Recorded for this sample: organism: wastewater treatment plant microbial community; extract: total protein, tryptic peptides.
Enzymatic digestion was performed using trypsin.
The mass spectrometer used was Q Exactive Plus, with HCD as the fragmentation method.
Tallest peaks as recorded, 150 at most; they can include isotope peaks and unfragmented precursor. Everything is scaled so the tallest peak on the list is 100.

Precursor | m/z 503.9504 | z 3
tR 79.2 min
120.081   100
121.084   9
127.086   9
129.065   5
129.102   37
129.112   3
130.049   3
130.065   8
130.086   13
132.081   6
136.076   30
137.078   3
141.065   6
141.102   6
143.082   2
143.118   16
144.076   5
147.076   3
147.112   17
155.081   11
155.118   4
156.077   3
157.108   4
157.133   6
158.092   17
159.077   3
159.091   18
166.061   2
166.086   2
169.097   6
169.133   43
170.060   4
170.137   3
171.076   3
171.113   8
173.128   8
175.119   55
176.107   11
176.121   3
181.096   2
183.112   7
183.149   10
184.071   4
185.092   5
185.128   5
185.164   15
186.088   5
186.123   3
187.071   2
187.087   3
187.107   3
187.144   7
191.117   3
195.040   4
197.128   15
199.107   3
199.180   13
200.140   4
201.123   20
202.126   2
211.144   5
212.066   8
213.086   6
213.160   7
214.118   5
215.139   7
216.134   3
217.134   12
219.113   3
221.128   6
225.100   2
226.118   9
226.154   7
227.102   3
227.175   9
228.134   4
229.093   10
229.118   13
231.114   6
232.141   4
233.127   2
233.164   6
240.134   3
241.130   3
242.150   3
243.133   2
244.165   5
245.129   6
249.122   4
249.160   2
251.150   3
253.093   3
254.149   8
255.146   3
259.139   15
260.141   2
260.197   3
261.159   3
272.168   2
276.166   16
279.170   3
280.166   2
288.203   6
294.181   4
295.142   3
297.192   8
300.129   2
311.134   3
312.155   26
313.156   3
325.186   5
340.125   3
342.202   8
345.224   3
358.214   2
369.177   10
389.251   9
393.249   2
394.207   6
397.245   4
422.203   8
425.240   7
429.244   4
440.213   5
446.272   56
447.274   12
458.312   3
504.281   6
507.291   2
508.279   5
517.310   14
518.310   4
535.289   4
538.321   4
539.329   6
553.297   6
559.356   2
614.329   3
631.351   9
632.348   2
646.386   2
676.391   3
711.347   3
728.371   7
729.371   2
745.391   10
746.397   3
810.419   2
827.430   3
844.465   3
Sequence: AGPVDILVNNAGITR
Posterior probability: 99%
Lower-ranked matches: none found
Chemical formula: C65H112N20O21 | Calculated monoisotopic mass: 1508.8311 Da | Error: -1.1 ppm | Intensity explained: 32% | Bonds covered: 13 of 14 | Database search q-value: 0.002
Fragment annotation: 175.12 = y1, 276.17 = y2, 389.25 = y3, 446.27 = y4, 517.31 = y5, 631.35 = y6, 745.39 = y7, 844.47 = y8, 129.07 = b2, 226.12 = b3, 325.19 = b4, 440.21 = b5, 553.30 = b6, 157.11 = y1-H2O, 158.09 = y1-NH3, 259.14 = y2-NH3, 186.12 = y3-H2O++, 429.24 = y4-NH3, 614.33 = y6-NH3, 728.37 = y7-NH3, 827.43 = y8-NH3, 422.20 = b5-H2O, 535.29 = b6-H2O, 297.19 = a4, 242.15 = internal-AGI, 254.15 = internal-GPV, 300.13 = internal-NNA, 312.16 = internal-PVD, 342.20 = internal-DIL, 369.18 = internal-GPVD, 425.24 = internal-PVDI, 538.32 = internal-PVDIL, 129.11 = imm. R, 176.12 = y1 iso1, 260.14 = y2-NH3 iso1, 313.16 = internal-PVD iso1, 447.27 = y4 iso1, 518.31 = y5 iso1, 729.37 = y7-NH3 iso1, 746.40 = y7 iso1